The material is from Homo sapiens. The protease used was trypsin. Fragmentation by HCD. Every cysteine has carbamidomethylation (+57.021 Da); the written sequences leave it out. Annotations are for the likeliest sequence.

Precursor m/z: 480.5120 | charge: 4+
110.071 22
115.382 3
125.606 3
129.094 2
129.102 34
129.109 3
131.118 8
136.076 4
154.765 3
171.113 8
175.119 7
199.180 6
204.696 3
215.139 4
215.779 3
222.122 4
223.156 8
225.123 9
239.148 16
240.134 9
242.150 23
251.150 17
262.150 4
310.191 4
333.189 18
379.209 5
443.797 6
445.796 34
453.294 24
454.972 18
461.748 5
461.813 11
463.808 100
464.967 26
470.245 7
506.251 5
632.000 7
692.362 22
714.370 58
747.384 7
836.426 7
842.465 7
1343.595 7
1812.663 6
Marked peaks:
110.071 imm H
175.119 y(1)
225.123 b(2)-NH3
242.150 b(2)
262.150 y(2)
333.189 y(3)
379.209 b(3)
470.245 y(4)
714.370 y(6)
747.384 b(7)-H2O
836.426 b(8)
842.465 y(7)
Interpretation: LQHLQ[Deamidated]GSALQKPFHASR
How sure: strong, 95%
Competing matches: nothing close
Modified residues: deamidation on Q5
Bonds covered: 9 of 16
Protein: Coiled-coil domain-containing protein 22 (CCDC22, O60826)
Protein positions: 152-168
Species: Homo sapiens
Order not shown by the fragments: L1-Q2, L4-A8, L9-Q10, P12-F13